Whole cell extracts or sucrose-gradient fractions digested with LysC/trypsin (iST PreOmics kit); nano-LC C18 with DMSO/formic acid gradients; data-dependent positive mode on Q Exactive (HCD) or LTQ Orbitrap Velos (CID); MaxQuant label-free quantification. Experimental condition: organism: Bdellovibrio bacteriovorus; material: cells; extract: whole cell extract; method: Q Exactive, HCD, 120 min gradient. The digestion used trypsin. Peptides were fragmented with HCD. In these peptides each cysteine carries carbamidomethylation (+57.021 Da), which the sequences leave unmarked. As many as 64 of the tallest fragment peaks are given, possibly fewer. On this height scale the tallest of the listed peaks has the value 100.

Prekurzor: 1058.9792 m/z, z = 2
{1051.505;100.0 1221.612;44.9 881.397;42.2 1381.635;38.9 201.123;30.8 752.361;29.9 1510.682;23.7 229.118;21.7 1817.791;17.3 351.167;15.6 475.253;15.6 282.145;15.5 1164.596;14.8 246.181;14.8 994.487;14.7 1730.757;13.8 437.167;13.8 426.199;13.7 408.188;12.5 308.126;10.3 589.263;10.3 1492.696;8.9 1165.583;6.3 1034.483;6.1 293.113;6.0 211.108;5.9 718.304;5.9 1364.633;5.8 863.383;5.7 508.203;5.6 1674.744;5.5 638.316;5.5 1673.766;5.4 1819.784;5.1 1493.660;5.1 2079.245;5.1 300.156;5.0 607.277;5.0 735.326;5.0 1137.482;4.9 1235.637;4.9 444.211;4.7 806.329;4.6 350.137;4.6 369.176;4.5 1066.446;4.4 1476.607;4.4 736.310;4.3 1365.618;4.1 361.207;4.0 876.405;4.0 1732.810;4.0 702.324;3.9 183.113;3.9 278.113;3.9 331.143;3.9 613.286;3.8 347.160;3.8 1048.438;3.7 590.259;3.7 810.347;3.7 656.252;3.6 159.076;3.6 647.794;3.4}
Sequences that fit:
1) EVASGYECGIGIENYNDVK (99%)
Elemental formula: C90H137N23O34S
Monoisotopic mass: 2115.9419 Da
Bonds covered: 16 of 18
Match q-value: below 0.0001
Protein match: Translation initiation factor IF-2 (infB, Q6MMS6)
Position in protein: 935-953
Organism: Bdellovibrio bacteriovorus
Order taken from the database: E1-V2, V18-K19
Matched peaks: 159.076 is int. AS, 201.123 is a(2), 211.108 is b(2)-H2O, 229.118 is b(2), 246.181 is y(2), 278.113 is int. NY, 282.145 is b(3)-H2O, 293.113 is int. YE, 300.156 is b(3), 308.126 is int. SGY, 331.143 is int. CGI, 350.137 is int. GYE, 361.207 is y(3), 369.176 is b(4)-H2O, 426.199 is b(5)-H2O, 437.167 is int. SGYE, 444.211 is b(5), 475.253 is y(4), 589.263 is b(6)-H2O, 607.277 is b(6), 638.316 is y(5), 718.304 is b(7)-H2O, 735.326 is y(6)-NH3, 736.310 is b(7), 752.361 is y(6), 863.383 is y(7)-H2O, 881.397 is y(7), 994.487 is y(8), 1034.483 is y(9)-NH3, 1048.438 is b(10)-H2O, 1051.505 is y(9), 1066.446 is b(10), 1164.596 is y(10), 1221.612 is y(11), 1364.633 is y(12)-NH3, 1365.618 is b(13), 1381.635 is y(12), 1492.696 is y(13)-H2O, 1493.660 is y(13)-NH3, 1510.682 is y(13), 1673.766 is y(14), 1730.757 is y(15), 1817.791 is y(16)